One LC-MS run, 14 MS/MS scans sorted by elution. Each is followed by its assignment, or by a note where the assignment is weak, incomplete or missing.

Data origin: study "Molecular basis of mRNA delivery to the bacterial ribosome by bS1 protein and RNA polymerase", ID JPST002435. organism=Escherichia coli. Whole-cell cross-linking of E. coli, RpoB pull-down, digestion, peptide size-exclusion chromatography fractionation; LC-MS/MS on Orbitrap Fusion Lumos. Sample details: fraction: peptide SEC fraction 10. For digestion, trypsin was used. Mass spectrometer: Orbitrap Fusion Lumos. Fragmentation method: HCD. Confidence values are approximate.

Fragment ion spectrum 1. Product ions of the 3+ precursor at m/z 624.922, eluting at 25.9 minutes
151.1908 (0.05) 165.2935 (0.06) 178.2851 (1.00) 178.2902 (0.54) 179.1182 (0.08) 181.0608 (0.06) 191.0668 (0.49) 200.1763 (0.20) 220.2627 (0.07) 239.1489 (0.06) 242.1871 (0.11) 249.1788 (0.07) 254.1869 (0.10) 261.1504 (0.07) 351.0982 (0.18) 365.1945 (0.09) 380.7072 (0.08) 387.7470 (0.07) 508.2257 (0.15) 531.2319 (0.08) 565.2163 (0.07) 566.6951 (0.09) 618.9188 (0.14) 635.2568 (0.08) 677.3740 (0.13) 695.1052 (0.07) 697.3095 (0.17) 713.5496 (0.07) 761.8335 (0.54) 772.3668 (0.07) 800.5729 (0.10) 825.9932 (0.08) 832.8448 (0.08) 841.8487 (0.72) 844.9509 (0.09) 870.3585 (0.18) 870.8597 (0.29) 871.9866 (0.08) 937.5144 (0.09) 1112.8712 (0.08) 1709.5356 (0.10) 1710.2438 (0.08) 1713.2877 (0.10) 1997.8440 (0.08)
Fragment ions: y2 = 191.0668, y3 = 351.0982, b3 = 365.1945, b6 = 677.3740, b12++ = 697.3095, b13++ = 761.8335, b14++ = 841.8487, b15++ = 870.3585, b14-H2O++ = 832.8448, precursor-H2O+++ = 618.9188, b15++ isotope = 870.8597
Suggested sequence: LNHQAISATHC(+57.02)C(+57.02)EC(+57.02)GD
Chance of being right: 90%

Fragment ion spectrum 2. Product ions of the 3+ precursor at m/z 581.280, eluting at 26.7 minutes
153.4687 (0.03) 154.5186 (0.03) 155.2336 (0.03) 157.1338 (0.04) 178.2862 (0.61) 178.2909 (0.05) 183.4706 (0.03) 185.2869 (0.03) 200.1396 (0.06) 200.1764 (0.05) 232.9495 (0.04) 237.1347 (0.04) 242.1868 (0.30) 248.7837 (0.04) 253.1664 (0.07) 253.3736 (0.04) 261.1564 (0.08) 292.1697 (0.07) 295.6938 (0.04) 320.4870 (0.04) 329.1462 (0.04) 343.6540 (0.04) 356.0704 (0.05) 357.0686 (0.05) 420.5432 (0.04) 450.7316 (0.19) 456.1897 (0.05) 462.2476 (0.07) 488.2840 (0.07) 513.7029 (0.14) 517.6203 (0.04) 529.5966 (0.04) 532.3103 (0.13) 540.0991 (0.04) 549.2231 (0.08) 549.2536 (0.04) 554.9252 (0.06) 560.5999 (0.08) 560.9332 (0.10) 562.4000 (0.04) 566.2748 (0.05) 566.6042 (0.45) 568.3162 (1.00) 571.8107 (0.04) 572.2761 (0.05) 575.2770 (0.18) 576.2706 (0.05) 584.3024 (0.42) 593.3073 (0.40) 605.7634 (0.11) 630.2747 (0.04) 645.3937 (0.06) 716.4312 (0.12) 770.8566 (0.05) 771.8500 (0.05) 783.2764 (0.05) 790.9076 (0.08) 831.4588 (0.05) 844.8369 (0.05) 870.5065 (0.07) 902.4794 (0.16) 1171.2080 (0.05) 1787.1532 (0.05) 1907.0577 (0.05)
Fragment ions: y2 = 261.1564, y5 = 532.3103, y6 = 645.3937, y7 = 716.4312, y8 = 831.4588, y14++ = 771.8500, b2 = 200.1396, b6 = 630.2747, b7 = 783.2764, b8++ = 456.1897, b9++ = 513.7029, b10++ = 549.2231, b11++ = 605.7634, precursor-H2O+++ = 575.2770
Suggested sequence: AKDEADEKDAIATVNK with an aluminium ion in place of three protons (+23.958 Da); the site is not settled
Chance of being right: 90%

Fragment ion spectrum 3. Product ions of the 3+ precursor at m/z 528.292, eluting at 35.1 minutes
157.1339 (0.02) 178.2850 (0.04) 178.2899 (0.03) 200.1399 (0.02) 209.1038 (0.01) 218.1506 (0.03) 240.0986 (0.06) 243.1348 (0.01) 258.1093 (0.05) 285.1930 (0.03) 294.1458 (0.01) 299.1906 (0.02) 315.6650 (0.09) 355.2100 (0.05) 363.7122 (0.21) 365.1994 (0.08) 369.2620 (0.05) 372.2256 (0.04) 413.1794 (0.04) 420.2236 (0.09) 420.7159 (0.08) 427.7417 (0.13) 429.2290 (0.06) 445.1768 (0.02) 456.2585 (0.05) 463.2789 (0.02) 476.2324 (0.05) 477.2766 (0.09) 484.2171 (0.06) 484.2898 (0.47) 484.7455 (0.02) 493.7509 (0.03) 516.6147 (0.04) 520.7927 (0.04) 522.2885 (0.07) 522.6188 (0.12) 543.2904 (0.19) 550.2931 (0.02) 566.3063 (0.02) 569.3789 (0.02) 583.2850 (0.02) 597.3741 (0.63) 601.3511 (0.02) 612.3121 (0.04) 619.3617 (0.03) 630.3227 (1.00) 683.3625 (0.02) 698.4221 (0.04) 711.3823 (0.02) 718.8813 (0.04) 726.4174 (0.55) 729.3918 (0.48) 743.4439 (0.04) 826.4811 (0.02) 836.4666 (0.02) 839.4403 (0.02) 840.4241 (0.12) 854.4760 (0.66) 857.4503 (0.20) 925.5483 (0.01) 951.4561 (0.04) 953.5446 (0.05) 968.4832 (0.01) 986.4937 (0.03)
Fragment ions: y2 = 218.1506, y3 = 355.2100, y4 = 456.2585, y5 = 543.2904, y6 = 630.3227, y6++ = 315.6650, y7 = 729.3918, y7++ = 365.1994, y8 = 857.4503, y8++ = 429.2290, y9 = 986.4937, y9++ = 493.7509, y10++ = 550.2931, b3 = 369.2620, b4 = 484.2898, b5 = 597.3741, b5++ = 299.1906, b6 = 726.4174, b6++ = 363.7122, b7 = 854.4760, b7++ = 427.7417, b8 = 953.5446, b8++ = 477.2766, b9++ = 520.7927, b12++ = 683.3625, b13++ = 718.8813, y2-H2O = 200.1399, y6-H2O = 612.3121, y7-H2O = 711.3823, y8-H2O = 839.4403, y8-NH3 = 840.4241, y8-H2O++ = 420.2236, y8-NH3++ = 420.7159, y9-H2O = 968.4832, y9-H2O++ = 484.7455, b7-H2O = 836.4666, a5 = 569.3789, a6 = 698.4221, a7 = 826.4811, a8 = 925.5483, precursor-H2O+++ = 522.2885, precursor-NH3+++ = 522.6188, internal HA = 209.1038, internal EQ-H2O = 240.0986, internal IE = 243.1348, internal EQ = 258.1093, internal SSTH = 413.1794
Suggested sequence: RLVDIEQVSSTHAK
Chance of being right: 99%

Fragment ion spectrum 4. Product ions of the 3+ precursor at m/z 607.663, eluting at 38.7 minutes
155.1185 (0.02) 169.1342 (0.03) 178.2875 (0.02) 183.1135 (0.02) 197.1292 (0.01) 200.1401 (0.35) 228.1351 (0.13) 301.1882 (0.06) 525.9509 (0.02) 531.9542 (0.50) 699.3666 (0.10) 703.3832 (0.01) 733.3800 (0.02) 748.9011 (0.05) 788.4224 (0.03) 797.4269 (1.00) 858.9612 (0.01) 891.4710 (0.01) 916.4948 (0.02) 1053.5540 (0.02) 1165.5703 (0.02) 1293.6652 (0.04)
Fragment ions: y3 = 301.1882, y6 = 703.3832, y8 = 916.4948, y9 = 1053.5540, y13++ = 699.3666, y14++ = 748.9011, y15++ = 797.4269, y15+++ = 531.9542, b2 = 228.1351, y15-H2O++ = 788.4224, a2 = 200.1401, internal PV-CO = 169.1342, internal PV = 197.1292
Suggested sequence: NIPVGSTVHNVE(+14.02)MKPGK
Chance of being right: 30%
Lower-ranked matches: NIPVGSTVHNVEMK(+14.02)PGK, 5%

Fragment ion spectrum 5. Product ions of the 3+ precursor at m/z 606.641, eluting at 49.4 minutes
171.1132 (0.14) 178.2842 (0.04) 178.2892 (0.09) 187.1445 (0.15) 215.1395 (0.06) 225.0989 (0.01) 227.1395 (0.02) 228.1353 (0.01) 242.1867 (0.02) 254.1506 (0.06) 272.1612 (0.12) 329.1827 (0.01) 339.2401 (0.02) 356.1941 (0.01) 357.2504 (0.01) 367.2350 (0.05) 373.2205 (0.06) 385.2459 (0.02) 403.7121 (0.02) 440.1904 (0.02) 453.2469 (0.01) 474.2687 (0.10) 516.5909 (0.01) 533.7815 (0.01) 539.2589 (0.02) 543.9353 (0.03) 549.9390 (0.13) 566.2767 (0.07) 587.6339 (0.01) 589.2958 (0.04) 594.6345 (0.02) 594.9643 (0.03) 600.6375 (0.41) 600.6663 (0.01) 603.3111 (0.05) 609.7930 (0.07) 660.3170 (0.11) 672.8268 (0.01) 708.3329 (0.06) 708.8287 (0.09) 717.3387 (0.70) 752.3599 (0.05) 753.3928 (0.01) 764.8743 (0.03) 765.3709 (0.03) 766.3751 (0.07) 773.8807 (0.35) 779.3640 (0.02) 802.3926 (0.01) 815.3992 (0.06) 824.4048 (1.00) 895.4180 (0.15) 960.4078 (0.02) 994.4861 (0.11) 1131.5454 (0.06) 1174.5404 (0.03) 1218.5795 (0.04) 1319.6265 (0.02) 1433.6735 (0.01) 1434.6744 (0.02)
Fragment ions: no ion series assigned
Suggested sequence: no reliable match

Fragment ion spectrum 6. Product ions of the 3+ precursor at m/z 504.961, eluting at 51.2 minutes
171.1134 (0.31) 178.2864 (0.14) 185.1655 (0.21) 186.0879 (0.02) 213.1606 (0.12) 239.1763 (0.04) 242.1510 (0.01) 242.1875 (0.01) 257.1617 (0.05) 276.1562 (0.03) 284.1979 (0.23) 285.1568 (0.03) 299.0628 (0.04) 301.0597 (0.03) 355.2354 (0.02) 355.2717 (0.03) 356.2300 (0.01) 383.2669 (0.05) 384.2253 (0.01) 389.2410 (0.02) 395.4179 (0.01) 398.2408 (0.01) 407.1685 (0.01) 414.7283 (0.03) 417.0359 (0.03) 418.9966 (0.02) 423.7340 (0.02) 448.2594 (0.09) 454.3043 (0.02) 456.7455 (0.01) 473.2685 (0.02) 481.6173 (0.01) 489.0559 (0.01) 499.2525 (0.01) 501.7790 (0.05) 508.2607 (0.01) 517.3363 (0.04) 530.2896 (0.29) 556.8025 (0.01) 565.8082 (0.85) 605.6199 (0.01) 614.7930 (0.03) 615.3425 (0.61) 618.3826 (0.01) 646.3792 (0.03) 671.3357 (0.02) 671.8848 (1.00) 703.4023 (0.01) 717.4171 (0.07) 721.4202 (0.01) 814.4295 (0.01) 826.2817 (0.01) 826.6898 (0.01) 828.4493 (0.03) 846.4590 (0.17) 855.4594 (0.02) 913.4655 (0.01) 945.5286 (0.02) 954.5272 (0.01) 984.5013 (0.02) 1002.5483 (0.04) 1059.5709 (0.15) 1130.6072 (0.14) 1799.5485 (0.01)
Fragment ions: no ion series assigned
Suggested sequence: no peptide assigned

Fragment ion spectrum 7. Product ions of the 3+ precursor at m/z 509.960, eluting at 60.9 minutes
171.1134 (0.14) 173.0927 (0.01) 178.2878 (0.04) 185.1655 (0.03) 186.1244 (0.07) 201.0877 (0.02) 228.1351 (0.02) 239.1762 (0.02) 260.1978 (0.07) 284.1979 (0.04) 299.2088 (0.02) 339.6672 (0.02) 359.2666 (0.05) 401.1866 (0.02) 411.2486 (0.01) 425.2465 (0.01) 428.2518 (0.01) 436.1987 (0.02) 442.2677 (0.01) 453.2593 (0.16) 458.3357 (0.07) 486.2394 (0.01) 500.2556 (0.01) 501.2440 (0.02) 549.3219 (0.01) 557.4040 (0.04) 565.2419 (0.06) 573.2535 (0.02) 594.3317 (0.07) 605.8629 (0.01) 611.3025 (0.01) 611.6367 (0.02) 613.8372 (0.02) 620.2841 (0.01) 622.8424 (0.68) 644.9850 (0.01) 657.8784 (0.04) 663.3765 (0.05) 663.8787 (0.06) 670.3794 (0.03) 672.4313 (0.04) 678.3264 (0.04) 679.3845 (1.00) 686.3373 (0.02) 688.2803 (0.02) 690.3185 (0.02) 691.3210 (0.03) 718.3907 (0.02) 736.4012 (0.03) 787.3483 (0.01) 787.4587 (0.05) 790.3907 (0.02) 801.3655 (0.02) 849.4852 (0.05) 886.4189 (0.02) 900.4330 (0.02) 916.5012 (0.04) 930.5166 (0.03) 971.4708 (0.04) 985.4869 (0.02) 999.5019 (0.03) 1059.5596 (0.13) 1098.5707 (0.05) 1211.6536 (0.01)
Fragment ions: y2 = 260.1978, y3 = 359.2666, y4 = 458.3357, y5 = 557.4040, y6 = 672.4313, y7 = 787.4587, y8 = 916.5012, y9 = 1059.5596, y10++ = 594.3317, y11++ = 622.8424, y12++ = 679.3845, y12+++ = 453.2593, b2 = 171.1134, b3 = 284.1979, b9 = 971.4708, b9++ = 486.2394, y11-H2O++ = 613.8372, y12-H2O++ = 670.3794, internal GK = 186.1244, internal IGK = 299.2088, internal IGKE(+14.02) = 442.2677
Suggested sequence: GLIGKE(+14.02)EDDVVVIK
Chance of being right: 55%
Lower-ranked matches: GLIGKEE(+14.02)DDVVVIK, 30%

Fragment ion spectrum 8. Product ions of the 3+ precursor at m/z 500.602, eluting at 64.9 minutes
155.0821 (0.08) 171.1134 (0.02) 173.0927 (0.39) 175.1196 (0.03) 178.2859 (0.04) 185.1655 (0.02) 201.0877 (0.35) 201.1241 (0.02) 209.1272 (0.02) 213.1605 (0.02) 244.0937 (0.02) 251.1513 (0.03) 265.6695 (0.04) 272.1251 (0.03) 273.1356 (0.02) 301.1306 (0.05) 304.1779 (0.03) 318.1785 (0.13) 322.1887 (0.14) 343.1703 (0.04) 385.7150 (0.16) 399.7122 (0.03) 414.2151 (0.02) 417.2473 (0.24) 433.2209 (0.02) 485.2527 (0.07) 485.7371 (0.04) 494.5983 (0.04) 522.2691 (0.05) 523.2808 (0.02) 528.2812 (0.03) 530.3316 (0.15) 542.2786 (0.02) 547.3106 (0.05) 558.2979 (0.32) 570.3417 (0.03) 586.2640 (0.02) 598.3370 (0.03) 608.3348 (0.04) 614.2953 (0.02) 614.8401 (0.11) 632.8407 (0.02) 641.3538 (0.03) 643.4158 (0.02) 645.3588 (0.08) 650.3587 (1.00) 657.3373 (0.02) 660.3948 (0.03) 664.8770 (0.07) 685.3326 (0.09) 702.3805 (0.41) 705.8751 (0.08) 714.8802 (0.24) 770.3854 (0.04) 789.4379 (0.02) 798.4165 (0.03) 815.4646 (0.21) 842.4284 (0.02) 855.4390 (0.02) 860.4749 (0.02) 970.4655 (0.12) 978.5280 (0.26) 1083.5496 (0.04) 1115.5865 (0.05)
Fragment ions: no ion series assigned
Suggested sequence: none found

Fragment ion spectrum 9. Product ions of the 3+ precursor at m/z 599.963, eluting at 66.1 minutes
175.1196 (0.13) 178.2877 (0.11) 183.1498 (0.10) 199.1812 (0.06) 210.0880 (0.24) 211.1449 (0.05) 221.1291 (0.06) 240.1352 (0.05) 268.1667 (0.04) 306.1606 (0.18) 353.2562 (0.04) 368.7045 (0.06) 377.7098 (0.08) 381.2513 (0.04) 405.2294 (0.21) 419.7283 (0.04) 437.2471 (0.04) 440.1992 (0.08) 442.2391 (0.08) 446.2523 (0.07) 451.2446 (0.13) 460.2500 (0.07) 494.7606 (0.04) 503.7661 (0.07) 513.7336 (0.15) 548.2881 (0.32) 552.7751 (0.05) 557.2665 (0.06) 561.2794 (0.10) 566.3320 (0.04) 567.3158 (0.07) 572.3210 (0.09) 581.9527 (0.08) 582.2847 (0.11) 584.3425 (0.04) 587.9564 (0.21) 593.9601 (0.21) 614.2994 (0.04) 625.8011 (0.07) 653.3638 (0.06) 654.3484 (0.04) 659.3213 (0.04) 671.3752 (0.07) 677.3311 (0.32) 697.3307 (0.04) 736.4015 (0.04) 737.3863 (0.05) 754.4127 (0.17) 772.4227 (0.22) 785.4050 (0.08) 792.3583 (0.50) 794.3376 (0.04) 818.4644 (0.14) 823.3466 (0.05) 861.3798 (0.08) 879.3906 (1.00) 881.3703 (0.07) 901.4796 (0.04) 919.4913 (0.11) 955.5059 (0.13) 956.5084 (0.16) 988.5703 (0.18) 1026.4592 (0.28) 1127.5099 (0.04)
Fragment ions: y1 = 175.1196, y2 = 306.1606, y3 = 405.2294, y4 = 548.2881, y5 = 677.3311, y6 = 792.3583, y7 = 879.3906, y7++ = 440.1992, y8 = 1026.4592, y8++ = 513.7336, y9 = 1127.5099, b5 = 584.3425, b6 = 671.3752, b7 = 772.4227, b8 = 919.4913, b8++ = 460.2500, b9++ = 503.7661, b10++ = 561.2794, b11++ = 625.8011, b12++ = 697.3307, y5-H2O = 659.3213, y7-H2O = 861.3798, b2-NH3 = 240.1352, b5-H2O = 566.3320, b5-NH3 = 567.3158, b6-H2O = 653.3638, b6-NH3 = 654.3484, b7-H2O = 754.4127, b7-H2O++ = 377.7098, b8-H2O = 901.4796, b8-H2O++ = 451.2446, b9-H2O++ = 494.7606, precursor-H2O+++ = 593.9601
Suggested sequence: QKVDLSTFSDEE(+14.02)VMR
Chance of being right: 90%

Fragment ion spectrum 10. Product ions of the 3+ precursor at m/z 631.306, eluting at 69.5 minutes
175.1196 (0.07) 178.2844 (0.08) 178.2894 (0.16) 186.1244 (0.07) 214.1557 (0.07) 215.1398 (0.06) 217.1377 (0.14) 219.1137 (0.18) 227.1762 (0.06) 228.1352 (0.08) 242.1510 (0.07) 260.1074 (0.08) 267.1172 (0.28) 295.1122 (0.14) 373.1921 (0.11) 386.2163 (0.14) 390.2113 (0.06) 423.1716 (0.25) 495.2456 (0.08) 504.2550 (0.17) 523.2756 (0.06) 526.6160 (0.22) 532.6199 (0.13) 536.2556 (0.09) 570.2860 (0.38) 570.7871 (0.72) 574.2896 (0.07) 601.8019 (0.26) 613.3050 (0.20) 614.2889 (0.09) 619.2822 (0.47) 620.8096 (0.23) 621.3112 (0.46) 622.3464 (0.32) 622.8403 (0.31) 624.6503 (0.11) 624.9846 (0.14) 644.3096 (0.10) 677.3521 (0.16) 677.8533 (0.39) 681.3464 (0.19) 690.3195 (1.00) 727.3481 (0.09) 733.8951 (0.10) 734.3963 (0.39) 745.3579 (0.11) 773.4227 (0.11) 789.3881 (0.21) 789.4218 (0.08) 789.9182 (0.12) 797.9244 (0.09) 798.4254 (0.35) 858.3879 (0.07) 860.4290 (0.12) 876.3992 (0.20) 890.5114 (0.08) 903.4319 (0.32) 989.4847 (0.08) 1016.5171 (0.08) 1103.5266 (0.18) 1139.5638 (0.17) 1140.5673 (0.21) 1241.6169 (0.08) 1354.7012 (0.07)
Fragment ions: y1 = 175.1196, y4 = 390.2113, y5 = 504.2550, y6 = 619.2822, y7 = 690.3195, y8 = 789.3881, y9 = 903.4319, y10 = 1016.5171, b3 = 373.1921, b5 = 644.3096, b6 = 745.3579, b7 = 876.3992, b8 = 989.4847, b9 = 1103.5266, b6-H2O = 727.3481, b7-H2O = 858.3879, a2 = 217.1377
Suggested sequence: MIQE(+14.02)QTMLNVADNSGAR
Chance of being right: 85%

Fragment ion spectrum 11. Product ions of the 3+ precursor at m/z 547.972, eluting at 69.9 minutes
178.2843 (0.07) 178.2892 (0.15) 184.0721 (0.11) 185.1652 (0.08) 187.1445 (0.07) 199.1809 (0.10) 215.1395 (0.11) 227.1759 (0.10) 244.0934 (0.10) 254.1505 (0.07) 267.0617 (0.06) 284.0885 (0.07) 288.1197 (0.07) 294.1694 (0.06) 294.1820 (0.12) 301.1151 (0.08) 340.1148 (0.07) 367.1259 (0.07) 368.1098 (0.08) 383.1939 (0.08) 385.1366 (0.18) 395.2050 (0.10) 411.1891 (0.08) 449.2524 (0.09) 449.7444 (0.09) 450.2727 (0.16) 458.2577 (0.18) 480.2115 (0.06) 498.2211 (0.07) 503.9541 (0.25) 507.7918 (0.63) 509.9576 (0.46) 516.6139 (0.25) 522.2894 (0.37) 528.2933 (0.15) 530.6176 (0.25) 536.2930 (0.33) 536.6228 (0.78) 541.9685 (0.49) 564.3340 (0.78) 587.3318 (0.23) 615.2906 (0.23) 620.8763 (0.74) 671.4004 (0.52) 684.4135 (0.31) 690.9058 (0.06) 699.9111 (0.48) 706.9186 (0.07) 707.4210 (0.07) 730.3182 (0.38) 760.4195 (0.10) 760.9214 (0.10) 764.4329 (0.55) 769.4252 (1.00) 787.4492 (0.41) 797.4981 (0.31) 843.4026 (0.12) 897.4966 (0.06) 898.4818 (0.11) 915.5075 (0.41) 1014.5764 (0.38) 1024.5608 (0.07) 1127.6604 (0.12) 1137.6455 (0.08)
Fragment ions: y3 = 395.2050, y5 = 615.2906, y6 = 730.3182, y7 = 843.4026, b6 = 684.4135, b7 = 797.4981
Suggested sequence: KPM(+15.99)VLVILDGYGYR with an M+2 precursor
Chance of being right: 80%

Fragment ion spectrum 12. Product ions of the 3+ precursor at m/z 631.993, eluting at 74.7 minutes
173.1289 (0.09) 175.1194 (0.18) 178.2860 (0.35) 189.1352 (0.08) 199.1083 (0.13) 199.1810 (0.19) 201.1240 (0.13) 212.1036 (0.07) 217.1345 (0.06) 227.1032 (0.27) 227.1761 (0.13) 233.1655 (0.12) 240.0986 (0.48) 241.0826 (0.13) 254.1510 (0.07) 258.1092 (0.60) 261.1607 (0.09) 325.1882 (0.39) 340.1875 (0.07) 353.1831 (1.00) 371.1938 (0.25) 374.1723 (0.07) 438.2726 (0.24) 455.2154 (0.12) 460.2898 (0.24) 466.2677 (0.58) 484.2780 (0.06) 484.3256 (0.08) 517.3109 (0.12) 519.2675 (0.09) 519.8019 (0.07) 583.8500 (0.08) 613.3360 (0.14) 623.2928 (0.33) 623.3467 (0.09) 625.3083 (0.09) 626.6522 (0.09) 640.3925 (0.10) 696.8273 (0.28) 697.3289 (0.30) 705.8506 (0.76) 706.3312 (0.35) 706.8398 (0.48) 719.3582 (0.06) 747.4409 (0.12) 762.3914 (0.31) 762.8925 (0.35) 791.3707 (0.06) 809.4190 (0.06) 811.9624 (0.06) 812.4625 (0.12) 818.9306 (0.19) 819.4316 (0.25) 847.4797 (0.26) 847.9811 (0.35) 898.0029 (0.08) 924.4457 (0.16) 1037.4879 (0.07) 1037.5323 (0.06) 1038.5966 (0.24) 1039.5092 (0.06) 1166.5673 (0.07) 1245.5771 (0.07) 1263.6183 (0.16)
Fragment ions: no ion series assigned
Suggested sequence: unknown

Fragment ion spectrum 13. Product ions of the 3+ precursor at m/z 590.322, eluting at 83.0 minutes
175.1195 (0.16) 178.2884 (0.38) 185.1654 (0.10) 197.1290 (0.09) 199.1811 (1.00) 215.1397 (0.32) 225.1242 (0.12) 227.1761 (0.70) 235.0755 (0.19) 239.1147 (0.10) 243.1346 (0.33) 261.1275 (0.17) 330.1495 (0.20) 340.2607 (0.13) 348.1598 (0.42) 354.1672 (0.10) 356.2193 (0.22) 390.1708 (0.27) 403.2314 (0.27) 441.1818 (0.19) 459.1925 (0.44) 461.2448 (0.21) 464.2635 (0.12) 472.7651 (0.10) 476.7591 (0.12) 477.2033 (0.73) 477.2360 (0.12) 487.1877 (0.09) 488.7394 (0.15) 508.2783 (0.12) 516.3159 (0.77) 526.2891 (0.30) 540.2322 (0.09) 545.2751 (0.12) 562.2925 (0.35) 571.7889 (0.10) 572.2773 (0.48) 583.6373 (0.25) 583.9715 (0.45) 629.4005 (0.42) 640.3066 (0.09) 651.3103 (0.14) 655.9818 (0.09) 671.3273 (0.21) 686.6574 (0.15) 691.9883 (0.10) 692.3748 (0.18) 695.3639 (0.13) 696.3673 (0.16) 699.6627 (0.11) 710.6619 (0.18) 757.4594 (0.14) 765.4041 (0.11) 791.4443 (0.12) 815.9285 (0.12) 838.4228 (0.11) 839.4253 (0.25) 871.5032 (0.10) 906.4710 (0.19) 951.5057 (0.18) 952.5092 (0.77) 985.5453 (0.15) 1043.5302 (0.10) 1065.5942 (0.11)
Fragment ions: no ion series assigned
Suggested sequence: not identified

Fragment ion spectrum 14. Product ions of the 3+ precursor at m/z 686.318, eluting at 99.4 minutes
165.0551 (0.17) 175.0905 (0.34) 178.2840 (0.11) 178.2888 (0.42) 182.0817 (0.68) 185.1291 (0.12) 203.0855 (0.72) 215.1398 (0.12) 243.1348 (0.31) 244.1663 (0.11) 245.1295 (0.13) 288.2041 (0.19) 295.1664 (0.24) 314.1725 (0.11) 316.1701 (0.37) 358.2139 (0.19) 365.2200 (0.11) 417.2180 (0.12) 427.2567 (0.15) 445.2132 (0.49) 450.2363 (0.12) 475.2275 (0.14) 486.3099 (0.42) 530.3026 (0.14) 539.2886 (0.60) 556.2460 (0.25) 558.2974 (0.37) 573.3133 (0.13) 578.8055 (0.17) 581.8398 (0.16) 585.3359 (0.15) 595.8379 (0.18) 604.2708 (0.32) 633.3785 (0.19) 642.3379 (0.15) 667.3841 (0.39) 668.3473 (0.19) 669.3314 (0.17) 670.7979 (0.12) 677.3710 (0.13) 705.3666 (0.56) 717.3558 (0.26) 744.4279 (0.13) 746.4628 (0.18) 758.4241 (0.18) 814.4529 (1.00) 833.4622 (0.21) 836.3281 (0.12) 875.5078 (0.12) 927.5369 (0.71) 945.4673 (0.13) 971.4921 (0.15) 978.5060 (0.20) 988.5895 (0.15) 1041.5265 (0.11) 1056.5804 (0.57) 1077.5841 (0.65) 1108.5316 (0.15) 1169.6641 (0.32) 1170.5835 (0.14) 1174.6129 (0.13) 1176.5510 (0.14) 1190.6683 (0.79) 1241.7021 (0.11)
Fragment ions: y4 = 475.2275, y5 = 604.2708, y6 = 717.3558, y8 = 945.4673, y9 = 1108.5316, b7 = 836.3281
Suggested sequence: C(+57.02)FEDNGLLYDLLEQN(+0.98)GR
Chance of being right: 70%
Lower-ranked matches: C(+57.02)FEDNGLLYDLLEQ(+0.98)NGR, 15%